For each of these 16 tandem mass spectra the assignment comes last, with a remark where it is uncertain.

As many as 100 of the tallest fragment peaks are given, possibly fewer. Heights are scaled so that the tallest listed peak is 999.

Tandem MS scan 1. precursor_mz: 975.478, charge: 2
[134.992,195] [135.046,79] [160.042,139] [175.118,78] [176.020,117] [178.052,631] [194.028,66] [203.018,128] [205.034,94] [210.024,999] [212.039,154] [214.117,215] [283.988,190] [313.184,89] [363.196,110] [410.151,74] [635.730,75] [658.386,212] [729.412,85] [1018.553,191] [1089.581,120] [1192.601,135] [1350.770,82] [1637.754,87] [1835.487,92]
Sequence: unidentified

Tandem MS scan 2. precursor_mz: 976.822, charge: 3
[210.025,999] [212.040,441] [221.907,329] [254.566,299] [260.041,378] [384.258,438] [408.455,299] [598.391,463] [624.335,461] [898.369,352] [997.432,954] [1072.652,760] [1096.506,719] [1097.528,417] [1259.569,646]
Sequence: not identified

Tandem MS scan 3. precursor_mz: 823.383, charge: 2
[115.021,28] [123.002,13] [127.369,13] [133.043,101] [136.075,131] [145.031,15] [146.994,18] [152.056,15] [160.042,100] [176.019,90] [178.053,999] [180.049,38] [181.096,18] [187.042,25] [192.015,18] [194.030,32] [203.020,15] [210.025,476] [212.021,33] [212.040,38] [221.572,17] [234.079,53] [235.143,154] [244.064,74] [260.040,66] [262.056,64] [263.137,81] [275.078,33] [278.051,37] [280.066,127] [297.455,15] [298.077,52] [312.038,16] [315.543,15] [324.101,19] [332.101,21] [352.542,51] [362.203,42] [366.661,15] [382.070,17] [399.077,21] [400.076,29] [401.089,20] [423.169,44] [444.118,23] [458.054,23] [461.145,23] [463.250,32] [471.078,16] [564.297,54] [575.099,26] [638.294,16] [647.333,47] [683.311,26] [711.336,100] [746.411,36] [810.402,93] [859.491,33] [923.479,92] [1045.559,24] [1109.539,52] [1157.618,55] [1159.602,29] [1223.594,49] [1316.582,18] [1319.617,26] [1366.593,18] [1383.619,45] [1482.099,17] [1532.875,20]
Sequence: VYC[Carbamidomethyl]NGELVM[Oxidation]TTGGTK
Conf.: 99%
Formula: C68H112N18O25S2
Protein's organism: Arabidopsis thaliana
Order taken from the database: V1-Y2, G5-E6, G12-K15
Assigned peaks:
235.14: a2
136.08: Imm-Y
133.04: Imm-C(cam)
711.34: y7
810.40: y8
923.48: y9
263.14: b2
564.30: y6
1109.54: y11
1223.59: y12
647.33: y7-CH4SO
1383.62: y13
423.17: b3
362.20: y4
746.41: y8-CH4SO
859.49: y9-CH4SO
463.25: y5
1159.60: y12-CH4SO
683.31: y13-H2O 2+
1319.62: y13-CH4SO
1045.56: y11-CH4SO
461.15: internal-C[Carbamidomethyl]NGE
332.10: internal-C[Carbamidomethyl]NG
1366.59: y13-NH3

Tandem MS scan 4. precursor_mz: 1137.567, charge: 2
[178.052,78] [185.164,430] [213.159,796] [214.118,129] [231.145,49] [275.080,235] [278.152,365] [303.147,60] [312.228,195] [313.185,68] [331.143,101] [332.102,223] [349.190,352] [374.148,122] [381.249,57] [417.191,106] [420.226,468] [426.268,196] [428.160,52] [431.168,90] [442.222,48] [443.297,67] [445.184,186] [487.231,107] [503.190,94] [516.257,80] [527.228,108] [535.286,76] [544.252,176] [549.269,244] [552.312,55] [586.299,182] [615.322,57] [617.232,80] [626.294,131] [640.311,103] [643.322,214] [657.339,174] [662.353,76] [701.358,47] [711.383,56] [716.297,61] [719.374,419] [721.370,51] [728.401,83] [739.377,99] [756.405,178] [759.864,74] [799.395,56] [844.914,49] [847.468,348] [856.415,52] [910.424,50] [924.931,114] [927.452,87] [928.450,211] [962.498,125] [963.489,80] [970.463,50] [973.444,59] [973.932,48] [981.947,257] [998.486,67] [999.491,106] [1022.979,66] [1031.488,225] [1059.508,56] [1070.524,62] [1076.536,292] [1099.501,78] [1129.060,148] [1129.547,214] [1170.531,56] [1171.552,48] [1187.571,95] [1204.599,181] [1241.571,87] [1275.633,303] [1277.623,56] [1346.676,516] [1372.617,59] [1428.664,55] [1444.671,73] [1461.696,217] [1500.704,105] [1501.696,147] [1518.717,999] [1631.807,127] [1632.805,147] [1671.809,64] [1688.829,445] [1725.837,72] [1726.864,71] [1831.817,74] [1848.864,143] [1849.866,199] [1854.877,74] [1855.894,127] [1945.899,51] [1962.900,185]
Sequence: IVVNC[Carbamidomethyl]GIGDAAQNDKGLEAAMK
Conf.: 99%
Formula: C94H160N28O33S2
Protein's organism: Arabidopsis thaliana
Order taken from the database: I1-V2, M21-K22
Assigned peaks:
1518.72: y15
213.16: b2
1346.68: y13
420.23: y4
1688.83: y17
185.16: a2
719.37: y7
278.15: y2
349.19: y3
847.47: y8
1275.63: y12
1076.54: y10
981.95: y19 2+
549.27: y5
275.08: internal-NC[Carbamidomethyl]
1031.49: y20 2+
332.10: internal-NC[Carbamidomethyl]G
1461.70: y14
643.32: b6
1129.55: precursor-NH3 2+ isotope
928.45: b9
1849.87: y18 isotope
426.27: b4
312.23: b3
445.18: internal-NC[Carbamidomethyl]GI
1962.90: y19
586.30: b5
1204.60: y11
756.41: b7
1129.06: precursor-NH3 2+
1501.70: y15-NH3
1632.81: y16 isotope
1848.86: y18
626.29: b6-NH3
214.12: internal-VN
1855.89: b18 isotope
1631.81: y16
962.50: y9
374.15: internal-VNC[Carbamidomethyl]
924.93: y18 2+
999.49: b10
1500.70: y15-H2O
331.14: internal-C[Carbamidomethyl]GI
739.38: b7-NH3
1187.57: y11-NH3
431.17: internal-VNC[Carbamidomethyl]G
728.40: a7
963.49: y9 isotope
662.35: y6
1854.88: b18
1831.82: y18-NH3
759.86: y15 2+
1444.67: y14-NH3
1725.84: b17
1726.86: b17 isotope
313.19: internal-VVN
1022.98: y20-NH3 2+
1671.81: y17-NH3
1070.52: b11
973.44: y19-NH3 2+
615.32: a6
1059.51: y10-NH3
844.91: y17 2+
973.93: y19-NH3 2+ isotope
701.36: y7-H2O

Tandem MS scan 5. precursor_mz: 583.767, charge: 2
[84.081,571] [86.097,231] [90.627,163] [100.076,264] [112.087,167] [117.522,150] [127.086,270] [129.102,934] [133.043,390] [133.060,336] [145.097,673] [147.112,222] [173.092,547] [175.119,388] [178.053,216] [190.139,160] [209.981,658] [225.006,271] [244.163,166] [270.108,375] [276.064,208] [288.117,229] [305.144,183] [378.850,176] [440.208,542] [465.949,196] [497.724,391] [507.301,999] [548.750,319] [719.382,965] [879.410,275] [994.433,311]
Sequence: unassigned

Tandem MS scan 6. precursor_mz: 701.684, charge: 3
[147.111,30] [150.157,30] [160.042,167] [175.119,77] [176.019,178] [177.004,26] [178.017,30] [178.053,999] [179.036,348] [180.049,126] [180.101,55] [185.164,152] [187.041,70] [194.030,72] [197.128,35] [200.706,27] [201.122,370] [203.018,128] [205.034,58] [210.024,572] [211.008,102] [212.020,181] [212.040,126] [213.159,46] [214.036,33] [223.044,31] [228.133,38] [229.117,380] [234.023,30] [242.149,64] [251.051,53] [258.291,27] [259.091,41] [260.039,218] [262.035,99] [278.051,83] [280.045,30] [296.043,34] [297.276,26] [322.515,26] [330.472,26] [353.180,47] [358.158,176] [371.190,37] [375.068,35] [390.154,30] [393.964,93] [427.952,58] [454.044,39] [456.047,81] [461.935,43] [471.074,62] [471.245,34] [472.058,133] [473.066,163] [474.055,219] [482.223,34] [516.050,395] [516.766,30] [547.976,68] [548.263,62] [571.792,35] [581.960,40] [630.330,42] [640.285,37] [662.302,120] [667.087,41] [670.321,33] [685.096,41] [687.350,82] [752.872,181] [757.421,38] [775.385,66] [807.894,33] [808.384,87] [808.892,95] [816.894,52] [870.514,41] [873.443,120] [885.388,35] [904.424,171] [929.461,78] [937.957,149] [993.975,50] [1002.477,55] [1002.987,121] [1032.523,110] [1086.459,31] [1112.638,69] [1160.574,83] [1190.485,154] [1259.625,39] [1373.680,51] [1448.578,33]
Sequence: VEELQMNVQKELNC[Carbamidomethyl]VNR
Conf.: 99%
Formula: C86H147N27O30S2
Protein's organism: Arabidopsis thaliana
Order taken from the database: C14-N16
Assigned peaks:
229.12: b2
201.12: a2
752.87: y12 2+
358.16: b3
904.42: y7
937.96: y15 2+
1002.99: y16 2+ isotope
873.44: y14 2+
662.30: y5
1032.52: y8
808.89: y13-NH3 2+ isotope
808.38: y13-NH3 2+
1160.57: y9
687.35: y11 2+
929.46: y15-NH3 2+
175.12: y1
775.39: y6
548.26: y4
1002.48: y16 2+
816.89: y13 2+
1373.68: y11
993.98: y16-NH3 2+
353.18: internal-ELQ-H2O
630.33: y10 2+
1259.63: y10
371.19: internal-ELQ
571.79: y9-H2O 2+
471.25: b4
807.89: y13-H2O 2+
516.77: y8 2+

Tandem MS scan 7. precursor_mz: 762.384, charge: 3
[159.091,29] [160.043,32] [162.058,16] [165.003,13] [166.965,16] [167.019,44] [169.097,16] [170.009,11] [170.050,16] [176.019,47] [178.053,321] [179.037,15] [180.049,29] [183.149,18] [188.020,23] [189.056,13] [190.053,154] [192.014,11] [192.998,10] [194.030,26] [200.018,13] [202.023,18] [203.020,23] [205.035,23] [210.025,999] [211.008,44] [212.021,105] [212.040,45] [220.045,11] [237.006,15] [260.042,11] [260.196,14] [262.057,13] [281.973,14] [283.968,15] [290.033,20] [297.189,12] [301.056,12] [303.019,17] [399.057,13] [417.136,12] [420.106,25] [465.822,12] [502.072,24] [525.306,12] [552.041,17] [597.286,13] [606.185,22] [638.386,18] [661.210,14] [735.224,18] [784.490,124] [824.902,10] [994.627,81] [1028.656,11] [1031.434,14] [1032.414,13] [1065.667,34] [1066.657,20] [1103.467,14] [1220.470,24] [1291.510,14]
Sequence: unidentified

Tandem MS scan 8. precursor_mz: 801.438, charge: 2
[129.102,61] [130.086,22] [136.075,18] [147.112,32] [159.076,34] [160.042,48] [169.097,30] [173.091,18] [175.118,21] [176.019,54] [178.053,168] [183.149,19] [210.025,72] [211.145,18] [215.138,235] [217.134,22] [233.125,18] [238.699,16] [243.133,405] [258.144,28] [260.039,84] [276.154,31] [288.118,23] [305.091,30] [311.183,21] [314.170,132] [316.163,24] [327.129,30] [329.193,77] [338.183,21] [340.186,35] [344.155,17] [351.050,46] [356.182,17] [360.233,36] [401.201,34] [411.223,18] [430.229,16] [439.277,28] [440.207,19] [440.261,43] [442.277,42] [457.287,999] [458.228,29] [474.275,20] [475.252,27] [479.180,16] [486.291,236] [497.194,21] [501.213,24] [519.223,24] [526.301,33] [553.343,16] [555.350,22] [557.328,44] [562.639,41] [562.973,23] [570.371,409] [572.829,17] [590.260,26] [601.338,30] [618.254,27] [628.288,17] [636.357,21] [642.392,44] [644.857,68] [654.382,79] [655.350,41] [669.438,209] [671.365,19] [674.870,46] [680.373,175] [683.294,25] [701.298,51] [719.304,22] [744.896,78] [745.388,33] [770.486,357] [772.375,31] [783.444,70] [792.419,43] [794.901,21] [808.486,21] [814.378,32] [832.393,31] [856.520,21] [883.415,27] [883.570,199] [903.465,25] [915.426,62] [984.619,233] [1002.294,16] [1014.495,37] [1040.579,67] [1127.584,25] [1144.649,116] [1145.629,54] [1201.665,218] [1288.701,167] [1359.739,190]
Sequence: LEASGC[Carbamidomethyl]TLTVLPGRK
Conf.: 99%
Formula: C68H120N20O22S
Protein's organism: Arabidopsis thaliana
Order taken from the database: G13-R14
Assigned peaks:
457.29: y4
570.37: y5
243.13: b2
770.49: y7
215.14: a2
984.62: y9
1201.67: y11
669.44: y6
883.57: y8
1359.74: y13
680.37: y13 2+
1288.70: y12
314.17: b3
1144.65: y10
744.90: y14 2+
644.86: y12 2+
915.43: b9-H2O
129.10: y1-H2O
701.30: b7-H2O
440.26: y4-NH3
1014.50: b10-H2O
360.23: y3
401.20: b4
159.08: internal-AS
745.39: y14 2+ isotope
147.11: y1
814.38: b8-H2O
832.39: b8
305.09: internal-SGC[Carbamidomethyl]
601.34: y11 2+
458.23: b5
439.28: y4-H2O
618.25: b6
590.26: a6
1127.58: b11-H2O
288.12: internal-EAS
130.09: y1-NH3
719.30: b7
311.18: internal-PGR
183.15: internal-LP-CO
671.37: y13-H2O 2+
211.15: internal-LP
572.83: y10 2+
553.34: y5-NH3
430.23: a5

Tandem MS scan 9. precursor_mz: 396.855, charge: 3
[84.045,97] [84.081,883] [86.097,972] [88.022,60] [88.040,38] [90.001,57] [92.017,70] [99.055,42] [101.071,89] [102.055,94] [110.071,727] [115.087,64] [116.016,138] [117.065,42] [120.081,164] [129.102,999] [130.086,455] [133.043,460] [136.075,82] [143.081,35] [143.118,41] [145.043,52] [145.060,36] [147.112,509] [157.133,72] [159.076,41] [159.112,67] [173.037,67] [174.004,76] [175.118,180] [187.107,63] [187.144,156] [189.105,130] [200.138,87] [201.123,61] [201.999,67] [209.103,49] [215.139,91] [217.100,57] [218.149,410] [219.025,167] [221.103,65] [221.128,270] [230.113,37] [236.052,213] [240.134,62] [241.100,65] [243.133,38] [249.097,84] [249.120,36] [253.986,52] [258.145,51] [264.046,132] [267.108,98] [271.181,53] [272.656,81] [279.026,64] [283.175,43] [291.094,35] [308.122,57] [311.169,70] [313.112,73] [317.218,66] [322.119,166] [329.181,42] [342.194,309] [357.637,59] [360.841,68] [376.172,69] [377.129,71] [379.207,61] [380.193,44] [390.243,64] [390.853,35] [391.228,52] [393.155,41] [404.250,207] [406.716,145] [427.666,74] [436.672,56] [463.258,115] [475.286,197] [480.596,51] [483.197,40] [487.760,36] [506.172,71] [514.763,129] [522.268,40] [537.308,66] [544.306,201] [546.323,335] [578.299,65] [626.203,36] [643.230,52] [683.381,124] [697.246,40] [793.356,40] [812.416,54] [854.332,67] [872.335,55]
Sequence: C[Carbamidomethyl]CLEHAASVAK
Conf.: 99%
Formula: C48H81N15O16S2
Order taken from the database: none
Assigned peaks:
129.10: y1-H2O
86.10: Imm-L/I
84.08: Imm-K-NH3
110.07: Imm-H
147.11: y1
133.04: a1
130.09: y1-NH3
218.15: y2
546.32: y6
342.19: y7 2+
236.05: a2
404.25: y4
475.29: y5
322.12: b5 2+
406.72: y8 2+
264.05: b2
189.11: internal-CL-CO
514.76: y10 2+
683.38: y7
463.26: y9 2+
267.11: internal-EH
84.05: Imm-E-H2O
102.06: Imm-E
215.14: internal-LE-CO
200.14: y2-H2O
249.10: internal-EH-H2O
427.67: b8-H2O 2+
313.11: b5-H2O 2+
377.13: b3
506.17: b4
854.33: b8-H2O
159.11: y3 2+
317.22: y3
115.09: internal-AA-CO
187.11: internal-SV
240.13: internal-ASV-H2O
201.12: y2-NH3
357.64: b6 2+
217.10: internal-CL
436.67: b8 2+
872.34: b8
812.42: y8
643.23: b5
258.15: internal-ASV
209.10: internal-HA
380.19: internal-LEH
329.18: internal-AASV
159.08: internal-AS
393.16: b7 2+
483.20: internal-CLEH
243.13: internal-LE
230.11: internal-AAS
143.08: internal-AA
390.85: precursor-H2O 3+

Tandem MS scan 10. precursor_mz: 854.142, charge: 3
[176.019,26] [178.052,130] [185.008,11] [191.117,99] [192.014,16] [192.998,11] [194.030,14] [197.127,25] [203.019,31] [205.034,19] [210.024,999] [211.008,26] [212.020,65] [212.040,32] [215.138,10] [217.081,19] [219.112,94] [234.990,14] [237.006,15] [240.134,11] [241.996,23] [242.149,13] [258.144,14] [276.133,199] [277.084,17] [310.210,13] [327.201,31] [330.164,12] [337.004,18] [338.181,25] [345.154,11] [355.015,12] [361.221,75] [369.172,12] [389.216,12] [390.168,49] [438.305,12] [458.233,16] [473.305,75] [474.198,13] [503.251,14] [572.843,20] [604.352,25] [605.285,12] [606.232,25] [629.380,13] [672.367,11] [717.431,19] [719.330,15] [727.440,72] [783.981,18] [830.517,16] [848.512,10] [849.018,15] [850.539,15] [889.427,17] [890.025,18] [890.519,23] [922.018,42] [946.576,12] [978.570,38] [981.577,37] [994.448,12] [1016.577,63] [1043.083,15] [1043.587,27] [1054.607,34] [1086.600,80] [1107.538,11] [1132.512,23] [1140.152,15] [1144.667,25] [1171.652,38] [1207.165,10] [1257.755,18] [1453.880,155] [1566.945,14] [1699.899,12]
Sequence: FAGLSEIM[Oxidation]EIPVLKGEIIMPTKK
Conf.: 99%
Formula: C117H198N26O33S2
Protein's organism: Arabidopsis thaliana
Order taken from the database: P11-V12, G15-E16, P20-K23
Assigned peaks:
276.13: b3
1453.88: y13
191.12: a2
219.11: b2
1086.60: y19 2+
473.31: y4
361.22: a4
727.44: y13 2+
1016.58: y9
390.17: internal-EIM[Oxidation]
922.02: y16 2+
978.57: y17 2+
1171.65: y21 2+
1054.61: y19-CH4SO 2+
327.20: internal-PTK
1043.59: y18 2+ isotope
1144.67: y10
604.35: y5
890.52: y16-CH4SO 2+ isotope
572.84: y10 2+
717.43: y6
783.98: y14 2+
890.03: y16-CH4SO 2+
1257.76: y11
830.52: y7
458.23: b5-H2O
849.02: y15 2+ isotope
1043.08: y18 2+
258.14: internal-GLS
503.25: internal-IM[Oxidation]EI
1566.95: y14
242.15: internal-AGL
310.21: internal-IPV
629.38: y11 2+
946.58: y17-CH4SO 2+
605.29: b6
330.16: internal-LSE
389.22: b4
438.31: internal-PVLK
994.45: b9
240.13: internal-GLS-H2O
1107.54: b10
848.51: y15 2+
1207.17: y22 2+

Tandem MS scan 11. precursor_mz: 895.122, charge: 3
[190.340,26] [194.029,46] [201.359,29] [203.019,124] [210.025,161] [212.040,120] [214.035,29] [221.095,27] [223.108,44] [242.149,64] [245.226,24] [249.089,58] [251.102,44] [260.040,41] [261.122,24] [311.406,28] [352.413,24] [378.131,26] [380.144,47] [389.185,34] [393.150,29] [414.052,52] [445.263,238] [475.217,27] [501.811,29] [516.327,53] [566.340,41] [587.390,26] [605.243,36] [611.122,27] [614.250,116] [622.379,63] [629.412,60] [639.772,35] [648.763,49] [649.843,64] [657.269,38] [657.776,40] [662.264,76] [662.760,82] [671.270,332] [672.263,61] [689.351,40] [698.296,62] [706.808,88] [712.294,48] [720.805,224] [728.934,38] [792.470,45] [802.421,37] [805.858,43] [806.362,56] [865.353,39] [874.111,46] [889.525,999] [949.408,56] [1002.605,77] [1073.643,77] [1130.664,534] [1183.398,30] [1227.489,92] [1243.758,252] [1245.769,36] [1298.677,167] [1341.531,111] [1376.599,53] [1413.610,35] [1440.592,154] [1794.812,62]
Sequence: M[Oxidation]TEVNRSDYDNVIGALPYLKVNR
Conf.: 99%
Formula: C116H187N33O38S
Protein's organism: Arabidopsis thaliana
Order taken from the database: M1-T2, V4-D8, Y9-D10, K20-R23
Assigned peaks:
889.53: y7
1130.66: y10
671.27: b11 2+
1243.76: y11
445.26: y7 2+
720.81: b12 2+
1440.59: b12
614.25: b10 2+
1341.53: b11
1227.49: b10
662.76: b11-NH3 2+
1002.61: y8
1073.64: y9
662.26: b11-H2O 2+
242.15: internal-IGA
622.38: y11 2+
1794.81: b16
629.41: y5
249.09: b2
806.36: b14 2+ isotope
949.41: b8
1376.60: b12-CH4SO
516.33: y4
712.29: b12-NH3 2+
792.47: y6
805.86: b14 2+
728.93: y13 2+
605.24: b10-H2O 2+
501.81: y8 2+
221.10: a2
378.13: b3
261.12: internal-PY

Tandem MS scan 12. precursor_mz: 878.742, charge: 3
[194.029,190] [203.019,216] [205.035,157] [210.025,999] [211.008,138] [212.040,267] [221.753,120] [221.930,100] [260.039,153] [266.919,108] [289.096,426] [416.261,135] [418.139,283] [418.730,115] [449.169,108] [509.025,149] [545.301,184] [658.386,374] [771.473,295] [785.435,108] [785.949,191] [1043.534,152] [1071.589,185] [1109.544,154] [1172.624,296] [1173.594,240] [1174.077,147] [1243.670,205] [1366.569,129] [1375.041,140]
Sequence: no reliable match

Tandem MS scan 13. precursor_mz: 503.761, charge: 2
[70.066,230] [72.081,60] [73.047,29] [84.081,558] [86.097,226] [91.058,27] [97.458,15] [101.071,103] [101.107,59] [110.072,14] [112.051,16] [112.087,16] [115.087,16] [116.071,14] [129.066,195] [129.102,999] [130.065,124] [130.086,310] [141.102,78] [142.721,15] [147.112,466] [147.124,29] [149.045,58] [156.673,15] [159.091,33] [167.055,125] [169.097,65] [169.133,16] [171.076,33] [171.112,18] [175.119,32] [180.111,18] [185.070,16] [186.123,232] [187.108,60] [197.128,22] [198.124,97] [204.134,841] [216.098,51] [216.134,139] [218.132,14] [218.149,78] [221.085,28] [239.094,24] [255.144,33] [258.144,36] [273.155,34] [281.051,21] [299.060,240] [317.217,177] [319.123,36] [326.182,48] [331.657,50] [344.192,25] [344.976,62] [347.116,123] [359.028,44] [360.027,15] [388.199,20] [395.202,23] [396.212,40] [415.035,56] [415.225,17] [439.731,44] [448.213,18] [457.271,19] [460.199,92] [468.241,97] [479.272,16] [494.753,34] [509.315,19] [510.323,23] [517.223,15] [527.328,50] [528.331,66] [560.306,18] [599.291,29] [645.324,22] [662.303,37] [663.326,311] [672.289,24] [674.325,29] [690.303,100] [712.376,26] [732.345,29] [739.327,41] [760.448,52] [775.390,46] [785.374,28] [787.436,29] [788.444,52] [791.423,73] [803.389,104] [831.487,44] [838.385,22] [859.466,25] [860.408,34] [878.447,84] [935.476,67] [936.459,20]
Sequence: AGSKC[Carbamidomethyl]WLGK
Conf.: 99%
Formula: C44H71N13O12S
Protein's organism: Arabidopsis thaliana
Order taken from the database: C5-W6
Assigned peaks:
129.10: y1-H2O
204.13: y2
84.08: Imm-K-NH3
147.11: y1
663.33: y5
130.09: y1-NH3
186.12: y2-H2O
86.10: Imm-L/I
129.07: b2
317.22: y3
216.13: internal-SK
347.12: internal-C[Carbamidomethyl]W
803.39: b7
101.07: a2
690.30: b6
198.12: internal-SK-H2O
468.24: y8 2+
460.20: internal-C[Carbamidomethyl]WL
878.45: y7
791.42: y6
935.48: y8
187.11: y2-NH3
101.11: Imm-K
216.10: b3
326.18: b4-H2O
775.39: a7
439.73: y7 2+
396.21: y6 2+
662.30: a6
319.12: internal-C[Carbamidomethyl]W-CO
494.75: precursor-H2O 2+
273.16: internal-GSK
860.41: b8
255.14: internal-GSK-H2O
159.09: Imm-W
785.37: b7-H2O
344.19: b4
672.29: b6-H2O
171.11: internal-LG
517.22: internal-C[Carbamidomethyl]WLG

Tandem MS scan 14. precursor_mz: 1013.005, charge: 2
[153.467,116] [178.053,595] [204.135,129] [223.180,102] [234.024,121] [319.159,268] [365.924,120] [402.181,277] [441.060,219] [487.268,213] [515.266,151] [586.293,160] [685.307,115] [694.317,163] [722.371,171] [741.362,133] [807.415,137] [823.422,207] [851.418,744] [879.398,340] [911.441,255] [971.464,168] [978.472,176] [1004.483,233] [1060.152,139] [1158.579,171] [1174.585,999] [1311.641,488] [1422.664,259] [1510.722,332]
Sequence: AAGMALAQHPVVNASC[Carbamidomethyl]KDGK
Conf.: 99%
Formula: C84H141N27O27S2
Protein's organism: Arabidopsis thaliana
Order taken from the database: A1-A5, P10-V11, N13-A14, S15-K17, G19-K20
Assigned peaks:
1174.59: y11
851.42: b9
1311.64: y12
879.40: y8
1510.72: y14
402.18: b5
319.16: y3
1422.66: y13-NH3
911.44: b18 2+
1004.48: precursor-NH3 2+
487.27: a6
823.42: a9
978.47: y9
694.32: y6
586.29: b7
515.27: b6
204.14: y2

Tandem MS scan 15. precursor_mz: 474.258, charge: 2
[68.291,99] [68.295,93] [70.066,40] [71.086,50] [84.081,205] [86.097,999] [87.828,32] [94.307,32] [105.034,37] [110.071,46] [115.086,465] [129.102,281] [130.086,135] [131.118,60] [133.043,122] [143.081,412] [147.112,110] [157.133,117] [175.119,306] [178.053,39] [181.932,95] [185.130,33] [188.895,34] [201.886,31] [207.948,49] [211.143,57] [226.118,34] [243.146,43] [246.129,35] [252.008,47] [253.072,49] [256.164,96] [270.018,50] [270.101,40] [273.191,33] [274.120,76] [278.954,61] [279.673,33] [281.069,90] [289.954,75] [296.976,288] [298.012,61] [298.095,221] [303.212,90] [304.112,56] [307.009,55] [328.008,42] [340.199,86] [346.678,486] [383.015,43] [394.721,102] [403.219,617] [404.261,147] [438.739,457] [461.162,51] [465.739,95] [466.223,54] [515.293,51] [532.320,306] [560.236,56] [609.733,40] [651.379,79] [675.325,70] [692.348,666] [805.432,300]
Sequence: AALC[Carbamidomethyl]QTKR
Conf.: 99%
Formula: C38H70N14O12S
Protein's organism: Arabidopsis thaliana
Order taken from the database: none
Assigned peaks:
86.10: Imm-L/I
692.35: y5
403.22: y6 2+
346.68: y5 2+
115.09: a2
438.74: y7 2+
143.08: b2
532.32: y4
175.12: y1
805.43: y6
84.08: Imm-K-NH3
404.26: y3
133.04: Imm-C(cam)
157.13: internal-AL-CO
256.16: b3
465.74: precursor-NH3 2+
303.21: y2
274.12: internal-LC[Carbamidomethyl]
675.33: y5-NH3
515.29: y4-NH3
246.13: internal-LC[Carbamidomethyl]-CO
185.13: internal-AL

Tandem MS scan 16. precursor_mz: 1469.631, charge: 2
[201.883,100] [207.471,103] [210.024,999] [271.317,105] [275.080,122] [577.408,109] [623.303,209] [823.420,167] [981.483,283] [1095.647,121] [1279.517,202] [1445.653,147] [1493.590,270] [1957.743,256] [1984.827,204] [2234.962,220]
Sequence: none found

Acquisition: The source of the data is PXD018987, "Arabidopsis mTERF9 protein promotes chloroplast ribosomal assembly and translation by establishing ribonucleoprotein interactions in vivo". The specimen is from Arabidopsis thaliana. The study defines the in vivo protein interactome of the chloroplast mTERF9 protein in Arabidopsis by co-immunoprecipitation followed by mass spectrometry. Immunoprecipitates from the mTERF9 bait line are compared with wild-type controls, each in triplicate and each done in two conditions, coded as with and without (probably RNase treatment). The experiment used Q Exactive as its mass spectrometer.